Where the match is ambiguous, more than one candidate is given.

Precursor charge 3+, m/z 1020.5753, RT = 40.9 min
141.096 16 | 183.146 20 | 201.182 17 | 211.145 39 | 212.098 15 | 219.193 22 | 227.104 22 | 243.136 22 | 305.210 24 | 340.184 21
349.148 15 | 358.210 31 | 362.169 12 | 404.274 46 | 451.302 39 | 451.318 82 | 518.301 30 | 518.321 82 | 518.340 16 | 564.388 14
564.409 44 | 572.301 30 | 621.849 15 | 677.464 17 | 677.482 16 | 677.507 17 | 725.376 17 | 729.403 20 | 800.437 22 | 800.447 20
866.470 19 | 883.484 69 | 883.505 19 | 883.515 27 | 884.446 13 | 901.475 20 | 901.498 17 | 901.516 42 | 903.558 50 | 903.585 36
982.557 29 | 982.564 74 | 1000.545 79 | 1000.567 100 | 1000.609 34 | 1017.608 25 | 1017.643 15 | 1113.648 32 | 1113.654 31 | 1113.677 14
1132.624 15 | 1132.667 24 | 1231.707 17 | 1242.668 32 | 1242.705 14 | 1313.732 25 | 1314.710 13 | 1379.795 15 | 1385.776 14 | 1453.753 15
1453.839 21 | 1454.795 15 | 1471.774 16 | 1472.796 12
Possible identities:
* (+304.21)-VNPNATVIEAASPIFVDNPELIK(+304.21) (prob. 0.99)
Mass error: -4.0 ppm | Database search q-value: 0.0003 | From protein: GTPase (TEU_01165, A0A097QRG4) | Species: Thermococcus eurythermalis | Measured neutral mass: 3058.704 Da
Matched peaks: 1000.567 b(7), 451.318 y(1), 518.321 b(2), 982.564 b(7)-H2O, 883.484 b(6)-H2O, 404.274 b(1), 564.409 y(2), 211.145 PI internal, 903.585 y(5), 1000.609 y(6)-NH3, 1113.654 b(8), 358.210 PIF internal, 572.301 PIFVD internal, 1313.732 b(10), 1017.608 y(6), 305.210 intact tag, 1132.667 y(7), 227.104 PE internal, 340.184 PEL internal, 729.403 b(4), 800.447 b(5), 901.498 b(6), 1231.707 y(8), 677.482 y(3), 1471.774 b(12), 1454.795 b(12)-NH3, 1242.705 b(9), 362.169 FVD internal

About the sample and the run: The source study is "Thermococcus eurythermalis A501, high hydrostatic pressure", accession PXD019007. Sample from Thermococcus eurythermalis. Cells lysed in urea/thiourea/CHAPS, reduced, alkylated, acetone precipitated, trypsin digested, 8-plex iTRAQ labelled, pooled, SCX fractionated into 20 fractions; nano-LC C18 35 min gradient, TripleTOF 5600 IDA. Recorded for this sample: strain: A501; material: cells; medium: Thermococcales rich medium; genome: CP008887-CP008888. Digested with trypsin. Instrument for these spectra: TripleTOF 5600.